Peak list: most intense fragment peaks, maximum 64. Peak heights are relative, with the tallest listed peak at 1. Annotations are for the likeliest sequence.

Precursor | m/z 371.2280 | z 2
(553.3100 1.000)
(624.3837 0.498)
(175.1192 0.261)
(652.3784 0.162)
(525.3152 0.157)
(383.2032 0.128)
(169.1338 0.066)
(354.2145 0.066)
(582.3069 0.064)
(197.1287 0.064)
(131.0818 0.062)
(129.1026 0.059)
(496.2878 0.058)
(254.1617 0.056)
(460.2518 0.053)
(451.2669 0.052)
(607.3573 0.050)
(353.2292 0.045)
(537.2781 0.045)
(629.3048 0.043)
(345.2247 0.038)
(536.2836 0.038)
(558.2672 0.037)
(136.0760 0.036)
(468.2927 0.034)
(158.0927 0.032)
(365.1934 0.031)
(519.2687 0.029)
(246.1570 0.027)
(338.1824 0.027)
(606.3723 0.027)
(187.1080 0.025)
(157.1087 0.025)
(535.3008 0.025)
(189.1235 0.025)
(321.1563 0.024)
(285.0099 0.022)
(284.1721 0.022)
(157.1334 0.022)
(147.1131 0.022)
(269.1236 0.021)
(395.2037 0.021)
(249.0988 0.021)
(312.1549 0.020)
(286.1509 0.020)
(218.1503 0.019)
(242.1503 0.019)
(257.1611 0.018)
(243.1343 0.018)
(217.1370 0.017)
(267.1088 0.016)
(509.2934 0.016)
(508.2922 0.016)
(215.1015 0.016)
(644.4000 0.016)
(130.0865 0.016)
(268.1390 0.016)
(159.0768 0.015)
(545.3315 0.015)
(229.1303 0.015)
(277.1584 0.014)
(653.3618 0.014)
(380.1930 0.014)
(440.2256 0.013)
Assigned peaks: 129.1026 (y1-H2O), 130.0865 (y1-NH3), 147.1131 (y1), 169.1338 (a2), 197.1287 (b2), 218.1503 (y2), 312.1549 (b3), 545.3315 (y5), 644.4000 (y6)
Top hit: PVDVLAK
Assignment confidence: moderate
Other candidates: n/a
Observed mass: 740.441 Da

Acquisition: Sample from Moorella thermoacetica ATCC 39073. Sample details: strain: ATCC 39073. Digestion protease: trypsin. The measurements used Orbitrap Fusion Lumos as the mass spectrometer and HCD for fragmentation.